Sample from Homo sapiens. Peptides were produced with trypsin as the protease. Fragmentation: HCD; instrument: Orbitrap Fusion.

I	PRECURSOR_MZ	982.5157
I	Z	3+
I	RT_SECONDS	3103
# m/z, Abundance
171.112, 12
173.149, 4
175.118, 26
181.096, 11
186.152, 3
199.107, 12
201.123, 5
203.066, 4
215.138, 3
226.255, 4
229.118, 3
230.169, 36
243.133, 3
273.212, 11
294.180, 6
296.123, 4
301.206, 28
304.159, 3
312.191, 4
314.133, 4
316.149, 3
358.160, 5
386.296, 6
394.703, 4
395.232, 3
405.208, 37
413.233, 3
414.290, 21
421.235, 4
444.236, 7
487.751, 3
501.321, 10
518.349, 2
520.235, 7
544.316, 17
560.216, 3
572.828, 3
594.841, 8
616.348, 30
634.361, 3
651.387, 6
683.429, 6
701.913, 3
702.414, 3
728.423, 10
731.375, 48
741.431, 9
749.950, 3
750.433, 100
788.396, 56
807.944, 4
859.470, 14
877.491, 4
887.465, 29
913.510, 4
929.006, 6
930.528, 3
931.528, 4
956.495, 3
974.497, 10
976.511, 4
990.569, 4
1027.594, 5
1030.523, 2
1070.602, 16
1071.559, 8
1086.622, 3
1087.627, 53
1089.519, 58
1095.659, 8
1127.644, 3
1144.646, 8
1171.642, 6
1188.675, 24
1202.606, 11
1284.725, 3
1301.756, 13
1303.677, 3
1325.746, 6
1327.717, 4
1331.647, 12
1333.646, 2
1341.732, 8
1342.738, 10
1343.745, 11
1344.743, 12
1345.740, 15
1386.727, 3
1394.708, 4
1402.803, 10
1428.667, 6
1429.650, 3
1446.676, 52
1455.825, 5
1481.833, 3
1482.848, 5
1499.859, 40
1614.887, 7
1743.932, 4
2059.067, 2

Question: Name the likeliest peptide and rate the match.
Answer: (+229.16)-ALSDDGVSDLEDPTLTPLK(+229.16)DTER (almost certain, 99%)

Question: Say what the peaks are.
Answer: 175.12 is y1, 304.16 is y2, 405.21 is y3, 520.24 is y4, 877.49 is y5, 990.57 is y6, 1087.63 is y7, 544.32 is y7++, 1188.68 is y8, 594.84 is y8++, 1301.76 is y9, 651.39 is y9++, 1402.80 is y10, 701.91 is y10++, 1499.86 is y11, 750.43 is y11++, 1614.89 is y12, 807.94 is y12++, 1743.93 is y13, 929.01 is y14++, 2059.07 is y16, 301.21 is b1, 414.29 is b2, 501.32 is b3, 616.35 is b4, 731.38 is b5, 788.40 is b6, 887.47 is b7, 974.50 is b8, 1089.52 is b9, 1202.61 is b10, 1331.65 is b11, 1446.68 is b12, 1070.60 is y7-NH3, 1171.64 is y8-NH3, 1284.73 is y9-NH3, 741.43 is y11-H2O++, 1428.67 is b12-H2O, 273.21 is a1, 386.30 is a2, 859.47 is a7, 976.51 is prec-H2O+++, 171.11 is internal PT-CO, 181.10 is internal PT-H2O, 199.11 is internal PT, 201.12 is internal LS, 203.07 is internal SD, 215.14 is internal TL, 229.12 is internal DL, 243.13 is internal LE, 294.18 is internal PTL-H2O, 296.12 is internal DPT-H2O, 312.19 is internal PTL, 314.13 is internal DPT, 316.15 is internal LSD, 358.16 is internal DLE, 683.43 is internal PLK(+229.16)D, 913.51 is internal PLK(+229.16)DTE, 230.17 is tag ion, 702.41 is y10++ M+1

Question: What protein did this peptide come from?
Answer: Gasdermin-E (GSDME, O60443), residues 422 to 444.

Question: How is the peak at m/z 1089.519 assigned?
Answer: It is b9 at m/z 1089.519: the first 9 residues (ALSDDGVSD), charge 1+.

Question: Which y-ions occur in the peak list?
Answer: y1, y2, y3, y4, y5, y6, y7, y8, y9, y10, y11, y12, y13, y14 and y16.